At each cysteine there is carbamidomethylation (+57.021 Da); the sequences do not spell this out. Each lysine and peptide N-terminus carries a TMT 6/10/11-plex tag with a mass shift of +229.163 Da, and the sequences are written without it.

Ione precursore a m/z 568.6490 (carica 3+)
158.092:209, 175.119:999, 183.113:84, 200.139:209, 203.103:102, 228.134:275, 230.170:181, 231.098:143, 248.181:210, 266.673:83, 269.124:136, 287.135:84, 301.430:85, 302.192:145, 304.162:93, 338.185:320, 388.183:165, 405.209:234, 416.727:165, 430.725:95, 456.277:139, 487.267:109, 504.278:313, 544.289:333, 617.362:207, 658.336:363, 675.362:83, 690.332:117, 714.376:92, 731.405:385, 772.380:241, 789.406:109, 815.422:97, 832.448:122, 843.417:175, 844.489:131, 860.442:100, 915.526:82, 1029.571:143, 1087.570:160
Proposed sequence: SRSDNALNLVTER, probability 0.99
Calculated mass: 1702.9165 Da; Mass error: +5.1 ppm; Explained intensity: 85%; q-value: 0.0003; Observed mass: 1702.925 Da
Labelled peaks: y1 = 175.12; y2 = 304.16; y3 = 405.21; y4 = 504.28; y5 = 617.36; y6 = 731.41; y7 = 844.49; y8 = 915.53; y9 = 1029.57; b4 = 675.36; b4^2 = 338.19; b5 = 789.41; b6 = 860.44; b6^2 = 430.73; b7^2 = 487.27; b8 = 1087.57; b8^2 = 544.29; y1-NH3 = 158.09; y2-NH3 = 287.14; y3-NH3 = 388.18; y6-NH3 = 714.38; b2-NH3 = 456.28; b4-NH3 = 658.34; b5-NH3 = 772.38; b6-NH3 = 843.42; a6 = 832.45; internal LN-CO = 200.14; internal TE-CO = 203.10; internal LN = 228.13; internal TE = 231.10; tag ion = 230.17

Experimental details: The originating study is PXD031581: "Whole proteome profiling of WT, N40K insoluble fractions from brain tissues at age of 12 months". Sample organism: Mus musculus. Experimental condition: run type: fraction series; material: hippocampus; time: 12 months of age; extract: RIPA-insoluble fraction (8 M urea, 2% SDS); tmt mix: wild type and N40K transgenic; fraction: 34. The proteins underwent trypsin digestion. How were the spectra acquired? On Q Exactive HF, using HCD.